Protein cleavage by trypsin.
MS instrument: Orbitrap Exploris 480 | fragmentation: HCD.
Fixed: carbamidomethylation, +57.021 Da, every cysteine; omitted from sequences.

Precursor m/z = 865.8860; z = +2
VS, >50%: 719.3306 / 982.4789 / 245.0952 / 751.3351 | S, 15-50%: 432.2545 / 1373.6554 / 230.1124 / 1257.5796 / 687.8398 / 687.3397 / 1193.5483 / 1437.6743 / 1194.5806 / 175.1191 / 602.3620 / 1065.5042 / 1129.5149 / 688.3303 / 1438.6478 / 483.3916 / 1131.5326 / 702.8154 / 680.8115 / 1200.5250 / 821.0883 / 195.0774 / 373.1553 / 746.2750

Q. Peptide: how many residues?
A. The peptide is 15 residues long.

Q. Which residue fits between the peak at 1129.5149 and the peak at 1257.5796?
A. They sit 128.0647 apart, and that matches glutamine (Q) (residue mass 128.0586).

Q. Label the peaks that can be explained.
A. [(175.1191, "y1"), (230.1124, "b2"), (373.1553, "int(QPM(ox))"), (432.2545, "y4"), (602.3620, "y6"), (702.8154, "y12++"), (719.3306, "y13-CH4SO++"), (751.3351, "y13++"), (982.4789, "y9"), (1129.5149, "y10"), (1257.5796, "y11")]

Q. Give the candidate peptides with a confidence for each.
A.
1) TQPM(ox)QM(ox)GCYGIGVTR, 0.99

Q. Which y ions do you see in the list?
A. y1, y4, y6, y9, y10, y11, y12 and y13.

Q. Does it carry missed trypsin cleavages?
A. The peptide contains none.

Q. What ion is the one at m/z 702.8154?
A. The peak at m/z 702.8154 is the ion y12++, which here means the last 12 residues (MQMGCYGIGVTR), charge 2+.

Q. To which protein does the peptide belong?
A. Proline--tRNA ligase (proS, Q1LIQ4), residues 437 to 451.